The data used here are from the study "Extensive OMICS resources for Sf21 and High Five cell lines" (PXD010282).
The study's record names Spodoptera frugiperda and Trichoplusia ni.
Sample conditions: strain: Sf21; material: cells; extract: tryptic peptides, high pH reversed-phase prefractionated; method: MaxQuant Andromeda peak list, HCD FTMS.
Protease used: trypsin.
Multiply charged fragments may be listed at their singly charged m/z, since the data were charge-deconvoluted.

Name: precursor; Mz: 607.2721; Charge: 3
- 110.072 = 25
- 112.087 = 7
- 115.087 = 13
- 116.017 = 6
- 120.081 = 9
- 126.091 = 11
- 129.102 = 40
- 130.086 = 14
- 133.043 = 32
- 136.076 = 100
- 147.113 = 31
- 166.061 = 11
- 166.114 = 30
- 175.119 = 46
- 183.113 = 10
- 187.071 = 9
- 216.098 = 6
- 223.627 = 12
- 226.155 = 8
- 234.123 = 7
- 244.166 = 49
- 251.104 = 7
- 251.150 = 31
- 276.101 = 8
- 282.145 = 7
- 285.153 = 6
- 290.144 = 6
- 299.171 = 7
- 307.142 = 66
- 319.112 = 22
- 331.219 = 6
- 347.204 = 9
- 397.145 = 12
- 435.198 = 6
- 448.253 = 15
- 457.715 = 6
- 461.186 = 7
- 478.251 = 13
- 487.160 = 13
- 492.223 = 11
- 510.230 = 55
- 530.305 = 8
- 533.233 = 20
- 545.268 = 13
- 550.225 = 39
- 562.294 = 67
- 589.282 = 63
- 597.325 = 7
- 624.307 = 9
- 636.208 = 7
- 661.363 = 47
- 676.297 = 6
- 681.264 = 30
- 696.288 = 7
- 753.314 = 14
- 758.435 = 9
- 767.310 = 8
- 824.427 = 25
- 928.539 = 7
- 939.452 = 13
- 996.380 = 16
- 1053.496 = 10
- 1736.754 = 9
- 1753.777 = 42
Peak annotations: 175.119 is y1, 347.204 is y3, 448.253 is y4, 562.294 is y5, 661.363 is y6, 824.427 is y7, 939.452 is y8, 1053.496 is y9, 251.150 is b2, 510.230 is b5, 767.310 is b7, 996.380 is b9, 545.268 is y5-NH3, 492.223 is b5-H2O, 216.098 is int(NT), 397.145 is int(HSGD), 487.160 is int(DPC(+57.02)N), 110.072 is Imm-H, 112.087 is Imm-R-NH3, 133.043 is Imm-C(cam), 136.076 is Imm-Y
Hits:
* IHSGDPC(+57.02)NDYVNTATR 99%
Modifications: carbamidomethylation on C7
Formula: C74H114N24O28S
Mass error: -0.6 ppm
Matched intensity: 44%
Bonds covered: 10 of 15
Precursor neutral mass: 1818.794 Da
Termini: one end was not made by the enzyme
Stretches of unproven order: I1-H2, S3-D5, P6-C7, A14-T15